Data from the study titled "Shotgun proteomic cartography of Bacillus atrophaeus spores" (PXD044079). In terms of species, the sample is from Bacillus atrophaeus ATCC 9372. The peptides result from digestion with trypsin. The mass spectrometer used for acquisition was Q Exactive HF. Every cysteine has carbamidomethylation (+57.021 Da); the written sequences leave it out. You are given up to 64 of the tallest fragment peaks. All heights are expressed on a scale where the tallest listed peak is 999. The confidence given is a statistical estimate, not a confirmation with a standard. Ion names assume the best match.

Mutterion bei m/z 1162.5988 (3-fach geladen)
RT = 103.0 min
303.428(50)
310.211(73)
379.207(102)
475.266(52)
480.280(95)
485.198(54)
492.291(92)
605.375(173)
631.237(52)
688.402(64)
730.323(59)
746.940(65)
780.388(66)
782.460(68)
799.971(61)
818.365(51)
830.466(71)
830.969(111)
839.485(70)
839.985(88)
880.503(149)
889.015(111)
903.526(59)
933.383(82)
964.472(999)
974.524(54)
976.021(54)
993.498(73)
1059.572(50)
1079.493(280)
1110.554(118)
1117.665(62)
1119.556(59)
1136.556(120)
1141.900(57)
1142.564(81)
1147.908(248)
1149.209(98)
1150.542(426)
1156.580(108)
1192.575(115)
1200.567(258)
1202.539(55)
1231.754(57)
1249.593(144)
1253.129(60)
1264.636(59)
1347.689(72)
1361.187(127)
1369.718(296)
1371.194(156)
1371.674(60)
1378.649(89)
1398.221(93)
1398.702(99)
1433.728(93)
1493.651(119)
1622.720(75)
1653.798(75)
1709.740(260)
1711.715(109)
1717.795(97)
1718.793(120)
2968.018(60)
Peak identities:
480.280  y4
780.388  y7
964.472  y9
1079.493  y10
1150.542  y11
1249.593  y12
1378.649  y13
1493.651  y14
1622.720  y15
1709.740  y16
379.207  b3
492.291  b4
605.375  b5
1117.665  b10
746.940  b13++
782.460  b14++
839.485  b15++
889.015  b16++
475.266  b4-NH3
688.402  b6-H2O
903.526  b8-H2O
830.466  b15-H2O++
830.969  b15-NH3++
880.503  b16-NH3++
1253.129  b23-NH3++
1156.580  parent-H2O+++
310.211  internal-PVL
485.198  internal-PSGNE
839.985  b15++ isotope
Candidate sequences:
  QLHLLTSKPVLYVANVSEDEVADPSGNEYVAK: confident, 99%
Elemental formula: C155H245N39O52 | Share of listed intensity explained: 55% | Bond coverage: 17 of 31 | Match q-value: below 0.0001